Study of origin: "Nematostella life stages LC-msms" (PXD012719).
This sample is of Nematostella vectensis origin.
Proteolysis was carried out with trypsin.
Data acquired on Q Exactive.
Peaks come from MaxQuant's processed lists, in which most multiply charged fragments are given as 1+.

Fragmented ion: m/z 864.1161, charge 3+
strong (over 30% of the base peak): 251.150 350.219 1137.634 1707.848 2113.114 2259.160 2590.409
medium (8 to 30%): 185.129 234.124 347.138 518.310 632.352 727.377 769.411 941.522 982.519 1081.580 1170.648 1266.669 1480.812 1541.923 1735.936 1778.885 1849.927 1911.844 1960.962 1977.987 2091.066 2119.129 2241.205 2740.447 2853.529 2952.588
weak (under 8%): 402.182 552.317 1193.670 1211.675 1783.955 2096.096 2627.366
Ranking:
* IAFPAIQAAPSFSNSFPHIFGDKK	fairly high
Monoisotopic mass: 2589.3380 Da | Precursor mass error: -4.4 ppm | Explained intensity: 26% | Backbone bonds with an ion: 8 of 23 | Order not fixed by the main ion series: I1-A2, P4-A5, P10-F16, P17-K24
Fragment matches:
| m/z | ion |
|---|---|
| 941.522 | y8 |
| 1707.848 | y15 |
| 1778.885 | y16 +A |
| 1849.927 | y17 +A |
| 1977.987 | y18 +Q |
| 2091.066 | y19 +I |
| 2259.160 | y21 +PA |
| 185.129 | b2 +IA |
| 1960.962 | y18-NH3 |
| 552.317 | PAIQAA internal |